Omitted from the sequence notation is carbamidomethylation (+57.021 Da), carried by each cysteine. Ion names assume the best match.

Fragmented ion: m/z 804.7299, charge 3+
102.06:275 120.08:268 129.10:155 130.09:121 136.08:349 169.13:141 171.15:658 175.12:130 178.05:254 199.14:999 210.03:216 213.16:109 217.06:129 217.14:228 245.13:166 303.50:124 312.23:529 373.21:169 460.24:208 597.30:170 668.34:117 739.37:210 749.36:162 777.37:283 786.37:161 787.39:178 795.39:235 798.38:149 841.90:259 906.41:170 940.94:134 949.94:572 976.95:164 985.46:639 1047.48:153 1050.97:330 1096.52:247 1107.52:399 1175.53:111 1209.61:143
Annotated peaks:
373.21: y3
460.24: y4
597.30: y5
668.34: y6
739.37: y7
1096.52: y10
1209.61: y11
777.37: y15^2+
841.90: y16^2+
906.41: y17^2+
949.94: y18^2+
985.46: y19^2+
1050.97: y20^2+
1107.52: y21^2+
199.14: b2
312.23: b3
129.10: y1-18
130.09: y1-17
940.94: y18-18^2+
171.15: a2
213.16: int VL
217.14: int LM-28
245.13: int LM
102.06: immonium E
Proposed sequence: VVLMASEEGGTEIEEVAAHSPEK (confidence 99%)
Modifications: none; Molecular formula: C102H166N26O39S; Bond coverage: 14 of 22; Source protein: Succinate--CoA ligase [ADP-forming] subunit beta (sucC, A0ABT6THP0)

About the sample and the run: Sample species: Cohnella sp. Sample conditions: strain: 56 VKM B-36720; genome: JAZDQE000000000; material: culture supernatant (secretome); extract: in-gel tryptic digest. Protease: trypsin. Measured on Q Exactive HF (HCD).